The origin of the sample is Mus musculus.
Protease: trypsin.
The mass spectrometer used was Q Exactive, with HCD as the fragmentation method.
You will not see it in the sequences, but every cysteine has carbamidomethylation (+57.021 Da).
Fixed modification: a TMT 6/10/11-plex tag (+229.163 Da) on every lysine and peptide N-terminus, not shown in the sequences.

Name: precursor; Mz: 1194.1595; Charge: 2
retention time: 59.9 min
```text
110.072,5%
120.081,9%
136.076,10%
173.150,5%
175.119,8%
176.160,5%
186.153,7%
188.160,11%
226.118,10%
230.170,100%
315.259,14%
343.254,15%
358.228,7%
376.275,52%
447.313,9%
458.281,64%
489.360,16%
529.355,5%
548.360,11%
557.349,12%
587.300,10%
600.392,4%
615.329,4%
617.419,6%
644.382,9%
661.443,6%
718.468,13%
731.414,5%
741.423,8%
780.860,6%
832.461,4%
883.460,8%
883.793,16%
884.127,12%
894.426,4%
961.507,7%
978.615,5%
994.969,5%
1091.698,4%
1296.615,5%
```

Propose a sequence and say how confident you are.
IDVSSTEGYDLFITQLK, confident, 99%

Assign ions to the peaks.
  120.081 immonium F
  136.076 immonium Y
  230.170 intact tag
  315.259 a1
  343.254 b1
  376.275 y1
  458.281 b2
  489.360 y2
  529.355 a3
  557.349 b3
  600.392 y3-NH3
  617.419 y3
  644.382 b4
  718.468 y4
  731.414 b5
  832.461 b6
  961.507 b7
  978.615 y6
  1091.698 y7
  1296.615 b10

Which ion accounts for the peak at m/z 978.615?
m/z 978.615, ion y6, the last 6 residues (FITQLK), charge 1+.

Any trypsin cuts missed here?
It has none.

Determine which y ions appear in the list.
y1, y2, y3, y4, y6 and y7.